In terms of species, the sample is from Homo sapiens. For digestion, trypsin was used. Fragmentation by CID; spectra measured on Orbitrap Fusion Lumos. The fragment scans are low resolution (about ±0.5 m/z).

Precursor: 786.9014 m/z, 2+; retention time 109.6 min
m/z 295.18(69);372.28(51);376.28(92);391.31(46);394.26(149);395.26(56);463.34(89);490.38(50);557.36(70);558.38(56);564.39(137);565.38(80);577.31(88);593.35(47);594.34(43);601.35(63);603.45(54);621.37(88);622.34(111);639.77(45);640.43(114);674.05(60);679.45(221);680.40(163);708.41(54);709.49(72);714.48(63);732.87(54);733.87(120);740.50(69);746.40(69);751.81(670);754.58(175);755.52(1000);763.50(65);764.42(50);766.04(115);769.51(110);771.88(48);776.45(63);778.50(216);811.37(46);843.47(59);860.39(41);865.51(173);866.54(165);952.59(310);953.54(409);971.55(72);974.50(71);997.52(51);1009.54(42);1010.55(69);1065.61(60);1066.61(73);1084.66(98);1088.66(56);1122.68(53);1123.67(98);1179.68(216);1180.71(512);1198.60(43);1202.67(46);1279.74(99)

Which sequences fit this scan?
M[Oxidation]FVGGLSWDTSK[TMT6plex] [firm, 99%]

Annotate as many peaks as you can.
| m/z | ion |
|---|---|
| 376.28 | y1 +K[TMT6plex] |
| 463.34 | y2 +S |
| 564.39 | y3 +T |
| 679.45 | y4 +D |
| 865.51 | y5 +W |
| 952.59 | y6 +S |
| 1065.61 | y7 +L |
| 1122.68 | y8 +G |
| 1179.68 | y9 +G |
| 295.18 | b2 +M[Oxidation]F |
| 394.26 | b3 +V |
| 621.37 | b6 +GGL |
| 708.41 | b7 +S |
| 1009.54 | b9 +WD |
| 490.38 | b5-H2O |
| 603.45 | b6-H2O |
| 593.35 | a6 |
| 395.26 | b3+i |

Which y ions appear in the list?
y1, y2, y3, y4, y5, y6, y7, y8 and y9.